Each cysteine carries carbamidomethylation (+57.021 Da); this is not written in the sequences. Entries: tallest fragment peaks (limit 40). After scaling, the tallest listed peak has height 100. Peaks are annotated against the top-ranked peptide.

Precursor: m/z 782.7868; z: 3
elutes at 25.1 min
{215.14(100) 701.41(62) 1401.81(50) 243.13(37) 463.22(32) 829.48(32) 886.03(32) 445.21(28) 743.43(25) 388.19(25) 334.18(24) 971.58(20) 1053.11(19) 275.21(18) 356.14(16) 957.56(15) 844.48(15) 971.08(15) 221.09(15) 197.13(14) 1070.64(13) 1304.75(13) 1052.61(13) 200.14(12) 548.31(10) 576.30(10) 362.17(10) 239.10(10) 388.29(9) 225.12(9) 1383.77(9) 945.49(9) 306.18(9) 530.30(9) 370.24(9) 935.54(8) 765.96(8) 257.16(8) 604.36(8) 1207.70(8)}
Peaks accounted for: {"275.21": "y(2) +KK", "388.29": "y(3) +I", "743.43": "y(6) +PEE", "844.48": "y(7) +T", "957.56": "y(8) +L", "1070.64": "y(9) +L", "1207.70": "y(10) +H", "604.36": "y(10)(2+)", "1304.75": "y(11) +P", "1401.81": "y(12) +P", "701.41": "y(12)(2+)", "829.48": "y(15)(2+) +GAK", "886.03": "y(16)(2+) +I", "971.08": "y(18)(2+) +GI", "1052.61": "y(19)(2+) +Y", "243.13": "b(2) +EI", "463.22": "b(4) +YG", "576.30": "b(5) +I", "225.12": "b(2)-H2O", "388.19": "b(3)-H2O", "445.21": "b(4)-H2O", "215.14": "a(2)", "548.31": "a(5)", "200.14": "int. AK", "221.09": "int. YG", "257.16": "int. GAK", "334.18": "int. IYG", "356.14": "int. PEE", "370.24": "int. IGAK", "971.58": "y(18)(2+) M+1", "1053.11": "y(19)(2+) M+1"}
Peptide matches: {"EIYGIIGAKPPHLLTPEEIKK": "very high"}
Mods: none
Elemental formula: C110H180N26O30
Theoretical neutral mass: 2345.3359 Da
Error: +1.2 ppm
Backbone bonds with an ion: 14 of 20
Measured neutral mass: 2345.339 Da

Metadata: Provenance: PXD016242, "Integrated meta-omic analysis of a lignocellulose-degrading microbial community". Conditions of this sample: organism: SEM1b microbial consortium (Ruminiclostridium thermocellum, Coprothermobacter proteolyticus, Methanothermobacter thermautotrophicus and others); material: cells from culture; medium: spruce cellulose medium; time: 13 h. Enzymatic digestion was performed using trypsin. MS instrument: Q Exactive | fragmentation: HCD.